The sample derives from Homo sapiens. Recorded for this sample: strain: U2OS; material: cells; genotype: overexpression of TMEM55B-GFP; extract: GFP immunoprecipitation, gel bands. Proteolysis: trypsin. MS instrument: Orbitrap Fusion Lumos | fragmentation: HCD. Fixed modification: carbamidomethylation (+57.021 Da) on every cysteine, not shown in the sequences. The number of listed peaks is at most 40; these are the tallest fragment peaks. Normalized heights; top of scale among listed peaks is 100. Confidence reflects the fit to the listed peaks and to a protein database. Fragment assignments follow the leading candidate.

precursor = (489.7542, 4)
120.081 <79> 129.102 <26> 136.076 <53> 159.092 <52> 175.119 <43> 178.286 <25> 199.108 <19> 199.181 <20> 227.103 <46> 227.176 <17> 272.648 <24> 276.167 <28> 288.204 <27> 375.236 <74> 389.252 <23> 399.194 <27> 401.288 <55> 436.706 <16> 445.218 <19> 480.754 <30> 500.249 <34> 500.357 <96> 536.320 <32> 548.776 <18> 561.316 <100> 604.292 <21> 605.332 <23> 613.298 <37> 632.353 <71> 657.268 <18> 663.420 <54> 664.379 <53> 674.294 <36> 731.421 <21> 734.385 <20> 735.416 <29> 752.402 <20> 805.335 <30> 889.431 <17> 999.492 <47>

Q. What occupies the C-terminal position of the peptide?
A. It is arginine (R).

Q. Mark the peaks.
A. y1 +R at 175.12, y2 +T at 276.17, y3 +V at 375.24, y4 +W at 561.32, y5 +A at 632.35, y6 +V at 731.42, b9 at 999.49, b9^2 at 500.25, b10^2 +P at 548.78, b11^2 +E at 613.30, y4-17^2 at 272.65, b11-18^2 at 604.29, internal PE-28 at 199.11, internal PE at 227.10, imm(F) at 120.08, imm(W) at 159.09

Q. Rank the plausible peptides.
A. {"EKTHVADFAPEVAWVTR": 0.99}

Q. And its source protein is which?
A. Bifunctional glutamate/proline--tRNA ligase (EPRS1, P07814), residues 1090 to 1106.

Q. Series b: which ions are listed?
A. b9, b10 and b11.